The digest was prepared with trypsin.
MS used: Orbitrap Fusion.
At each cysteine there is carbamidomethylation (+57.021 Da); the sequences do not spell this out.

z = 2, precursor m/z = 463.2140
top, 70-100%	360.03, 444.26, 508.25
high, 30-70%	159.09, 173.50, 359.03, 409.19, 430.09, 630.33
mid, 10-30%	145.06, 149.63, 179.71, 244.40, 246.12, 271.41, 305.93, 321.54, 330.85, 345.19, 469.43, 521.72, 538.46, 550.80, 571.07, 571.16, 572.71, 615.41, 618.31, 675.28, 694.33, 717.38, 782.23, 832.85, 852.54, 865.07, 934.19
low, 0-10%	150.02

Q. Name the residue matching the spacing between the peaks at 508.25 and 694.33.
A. A residue mass of 186.08, that of tryptophan (W), matches the observed gap of 186.08.

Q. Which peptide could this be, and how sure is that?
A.
1) SGSWVM(ox)SR (0.99)

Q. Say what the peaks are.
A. 409.19 -> y3, 508.25 -> y4, 694.33 -> y5, 145.06 -> b2, 345.19 -> y3-CH4SO, 444.26 -> y4-CH4SO, 630.33 -> y5-CH4SO, 159.09 -> imm. W

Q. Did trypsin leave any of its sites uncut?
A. None were missed.

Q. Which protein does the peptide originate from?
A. Flavin-containing monooxygenase 3 (Fmo3, P97501), residues 216 to 223.

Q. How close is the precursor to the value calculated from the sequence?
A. The theoretical value, m/z 463.2135, yields a relative error of +1.2 ppm.

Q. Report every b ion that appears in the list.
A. b2.